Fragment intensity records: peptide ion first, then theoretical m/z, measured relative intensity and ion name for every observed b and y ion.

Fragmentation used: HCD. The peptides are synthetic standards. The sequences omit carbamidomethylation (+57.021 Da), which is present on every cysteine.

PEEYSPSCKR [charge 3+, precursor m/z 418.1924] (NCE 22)
175.119	39	y1
227.103	251	b2
232.126	28	y3²⁺
303.214	24	y2
324.168	432	y5²⁺
356.145	103	b3
367.684	121	y6²⁺
449.216	194	y7²⁺
463.245	144	y3
513.737	789	y8²⁺
519.209	112	b4
550.277	190	y4
578.259	999	y9²⁺
606.241	146	b5
647.329	277	y5
734.361	70	y6
897.425	21	y7

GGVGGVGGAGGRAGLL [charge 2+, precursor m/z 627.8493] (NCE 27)
115.050	5	b2
132.102	13	y1
214.119	81	b3
245.186	19	y2
271.140	85	b4
302.207	6	y3
328.162	156	b5
357.716	5	y8²⁺
373.245	12	y4
386.227	3	y9²⁺
414.738	21	y10²⁺
427.230	197	b6
464.272	24	y11²⁺
477.249	6	b13²⁺
484.251	37	b7
492.783	19	y12²⁺
505.760	21	b14²⁺
521.294	93	y13²⁺
529.346	13	y5
541.273	12	b8
562.302	65	b15²⁺
570.828	40	y14²⁺
586.367	53	y6
599.339	8	y15²⁺
612.310	28	b9
643.389	228	y7
669.331	9	b10
714.426	102	y8
771.447	237	y9
828.469	999	y10
882.454	18	b12
927.537	109	y11
953.491	12	b13
984.559	102	y12
1010.513	20	b14
1041.580	126	y13
1123.597	6	b15

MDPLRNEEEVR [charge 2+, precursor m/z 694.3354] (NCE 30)
175.119	35	y1
247.075	4	b2
274.187	109	y2
403.230	15	y3
466.233	3	y7²⁺
532.273	17	y4
571.302	999	y9²⁺
613.313	2	b5
628.815	2	y10²⁺
661.315	3	y5
775.358	14	y6
856.398	8	b7
985.441	10	b8
1114.483	62	b9
1213.552	9	b10

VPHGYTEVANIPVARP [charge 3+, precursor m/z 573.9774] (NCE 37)
116.071	38	y1
197.128	60	b2
270.169	178	y5²⁺
272.172	22	y2
334.187	36	b3
343.209	84	y3
391.209	21	b4
392.685	15	b7²⁺
442.219	16	b8²⁺
442.277	245	y4
539.330	999	y5
554.272	30	b5
652.414	33	y6
655.320	15	b6
784.362	205	b7
837.494	20	y8
883.431	111	b8
954.468	98	b9
1068.511	124	b10

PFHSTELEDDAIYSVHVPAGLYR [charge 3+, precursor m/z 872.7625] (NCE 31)
175.119	220	y1
245.128	49	b2
382.187	188	b3
456.756	153	y8²⁺
586.249	113	b10²⁺
621.767	143	b11²⁺
631.338	110	y11²⁺
676.378	999	y6
678.309	74	b12²⁺
699.310	57	b6
775.446	253	y7
780.912	53	y14²⁺
812.394	51	b7
838.426	49	y15²⁺
912.505	358	y8
921.421	153	b16²⁺
959.489	106	y17²⁺
970.955	68	b17²⁺
1011.573	92	y9
1074.534	188	y19²⁺
1098.605	176	y10
1118.050	129	y20²⁺
1242.527	125	b11
1261.669	232	y11
1355.611	82	b12

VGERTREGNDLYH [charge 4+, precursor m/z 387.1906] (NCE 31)
156.077	910	y1
157.097	10	b2
216.616	5	y3²⁺
319.140	200	y2
350.198	4	b6²⁺
372.179	3	b10³⁺
414.720	8	b7²⁺
420.874	26	y10³⁺
432.224	36	y3
443.230	64	b8²⁺
463.888	25	y11³⁺
464.229	30	b12³⁺
482.896	999	y12³⁺
500.252	106	b9²⁺
502.233	4	y8²⁺
547.251	26	y4
552.757	12	y9²⁺
557.765	288	b10²⁺
614.307	6	b11²⁺
661.294	3	y5
718.315	6	y6